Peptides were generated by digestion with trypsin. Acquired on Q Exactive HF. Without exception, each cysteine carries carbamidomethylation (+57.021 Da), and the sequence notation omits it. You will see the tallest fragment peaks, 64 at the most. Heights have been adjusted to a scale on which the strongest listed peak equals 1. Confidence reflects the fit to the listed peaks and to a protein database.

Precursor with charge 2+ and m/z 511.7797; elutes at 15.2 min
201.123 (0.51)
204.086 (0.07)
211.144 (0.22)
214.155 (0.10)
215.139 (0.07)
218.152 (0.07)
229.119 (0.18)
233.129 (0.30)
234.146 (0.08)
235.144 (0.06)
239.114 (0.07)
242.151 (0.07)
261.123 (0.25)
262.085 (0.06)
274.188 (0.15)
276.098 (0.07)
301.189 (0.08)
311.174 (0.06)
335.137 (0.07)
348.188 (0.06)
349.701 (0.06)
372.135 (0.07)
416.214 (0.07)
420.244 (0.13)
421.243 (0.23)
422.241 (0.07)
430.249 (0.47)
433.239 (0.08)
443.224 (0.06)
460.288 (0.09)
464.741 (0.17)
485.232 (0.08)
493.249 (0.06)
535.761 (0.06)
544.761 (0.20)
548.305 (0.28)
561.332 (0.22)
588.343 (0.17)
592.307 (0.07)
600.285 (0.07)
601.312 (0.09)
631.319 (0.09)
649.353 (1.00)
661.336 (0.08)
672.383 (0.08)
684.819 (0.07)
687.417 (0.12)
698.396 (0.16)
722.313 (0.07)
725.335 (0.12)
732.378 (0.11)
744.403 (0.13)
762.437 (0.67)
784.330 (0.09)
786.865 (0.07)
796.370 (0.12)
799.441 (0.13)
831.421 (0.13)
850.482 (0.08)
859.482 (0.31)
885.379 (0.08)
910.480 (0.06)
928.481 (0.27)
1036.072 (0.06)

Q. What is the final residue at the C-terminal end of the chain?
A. K = lysine.

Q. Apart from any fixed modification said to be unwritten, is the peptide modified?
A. No, none to report.

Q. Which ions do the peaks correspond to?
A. 420.244 y4, 548.305 y6 +GA, 649.353 y7 +T, 762.437 y8 +L, 859.482 y9 +P, 430.249 y9++, 261.123 b2 +YP, 421.243 y9-H2O++, 233.129 a2

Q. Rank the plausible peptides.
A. {"YPLTGASSVK": "very strong, 99%"}

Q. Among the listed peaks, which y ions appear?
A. y4, y6, y7, y8 and y9.